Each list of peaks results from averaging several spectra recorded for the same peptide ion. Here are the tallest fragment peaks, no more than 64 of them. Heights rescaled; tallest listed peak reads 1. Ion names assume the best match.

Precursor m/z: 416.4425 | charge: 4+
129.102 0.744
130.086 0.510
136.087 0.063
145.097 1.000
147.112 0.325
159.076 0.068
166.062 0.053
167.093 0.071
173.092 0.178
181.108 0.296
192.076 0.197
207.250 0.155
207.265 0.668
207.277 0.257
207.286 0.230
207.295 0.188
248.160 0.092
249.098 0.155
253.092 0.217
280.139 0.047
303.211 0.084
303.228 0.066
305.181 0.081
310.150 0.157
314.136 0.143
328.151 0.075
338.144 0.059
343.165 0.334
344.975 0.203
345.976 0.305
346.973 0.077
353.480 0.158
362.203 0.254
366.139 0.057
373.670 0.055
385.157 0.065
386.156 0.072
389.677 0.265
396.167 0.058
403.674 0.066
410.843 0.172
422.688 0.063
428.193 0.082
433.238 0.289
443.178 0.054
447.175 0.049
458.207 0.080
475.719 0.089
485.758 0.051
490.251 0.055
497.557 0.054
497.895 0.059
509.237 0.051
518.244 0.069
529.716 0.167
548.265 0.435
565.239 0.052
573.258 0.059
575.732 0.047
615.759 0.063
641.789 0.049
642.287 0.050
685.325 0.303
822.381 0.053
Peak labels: y1 (147.11) | y2 (248.16) | y3 (305.18) | y4 (362.20) | y5 (433.24) | y6 (548.27) | y7 (685.33) | y7^2 (343.17) | y8 (822.38) | y11^2 (573.26) | y12^2 (641.79) | y12^3 (428.19) | y14^3 (497.56) | b2 (173.09) | b3 (310.15) | b5 (518.24) | b11^2 (615.76) | b11^3 (410.84) | y1-18 (129.10) | y1-17 (130.09) | a2 (145.10) | a5 (490.25) | int. GT (159.08) | int. HD (253.09) | int. AHA (280.14) | int. AHE (338.14) | int. GHHD (447.18) | y14^3 isotope (497.90) | y12^2 isotope (642.29)
Best candidate: TAHAHEHGHHDAGGTK
Match confidence: 99%
Other contenders: none in contention
PTMs: none
Molecular formula: C68H99N27O23
Calculated monoisotopic mass: 1661.7407 Da
Explained intensity: 56%
Cleavages seen: 12 of 15
Species: Escherichia coli
Order not shown by the fragments: T1-A2, E6-G8

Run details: Species sampled: Escherichia coli. Fragment ions were generated by HCD.